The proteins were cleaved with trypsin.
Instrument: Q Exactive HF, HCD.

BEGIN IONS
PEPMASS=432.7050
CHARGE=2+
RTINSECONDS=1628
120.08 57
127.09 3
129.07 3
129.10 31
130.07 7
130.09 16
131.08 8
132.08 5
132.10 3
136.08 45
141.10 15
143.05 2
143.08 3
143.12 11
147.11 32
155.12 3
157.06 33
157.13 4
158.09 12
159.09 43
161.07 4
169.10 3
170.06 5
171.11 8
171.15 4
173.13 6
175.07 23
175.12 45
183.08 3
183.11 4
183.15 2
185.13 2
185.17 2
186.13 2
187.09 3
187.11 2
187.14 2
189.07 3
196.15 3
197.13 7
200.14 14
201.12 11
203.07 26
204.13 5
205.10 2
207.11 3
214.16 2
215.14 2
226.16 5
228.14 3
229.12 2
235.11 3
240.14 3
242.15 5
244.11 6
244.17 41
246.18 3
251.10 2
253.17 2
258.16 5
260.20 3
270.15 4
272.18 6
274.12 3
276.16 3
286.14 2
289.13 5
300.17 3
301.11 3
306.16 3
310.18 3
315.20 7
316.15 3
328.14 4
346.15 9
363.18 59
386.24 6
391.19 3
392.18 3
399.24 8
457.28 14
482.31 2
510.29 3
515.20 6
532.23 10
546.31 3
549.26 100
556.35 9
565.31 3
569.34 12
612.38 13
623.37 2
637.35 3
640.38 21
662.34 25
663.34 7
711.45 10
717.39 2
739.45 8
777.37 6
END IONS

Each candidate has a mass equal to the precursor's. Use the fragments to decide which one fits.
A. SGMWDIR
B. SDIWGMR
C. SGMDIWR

The answer is B.

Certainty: 0.99
Explained peaks: 158.09 y1-NH3, 159.09 imm W, 175.07 a2, 175.12 y1, 203.07 b2, 289.13 y2-NH3, 306.16 y2, 316.15 b3, 346.15 y3-NH3, 363.18 y3, 532.23 y4-NH3, 549.26 y4, 662.34 y5, 777.37 y6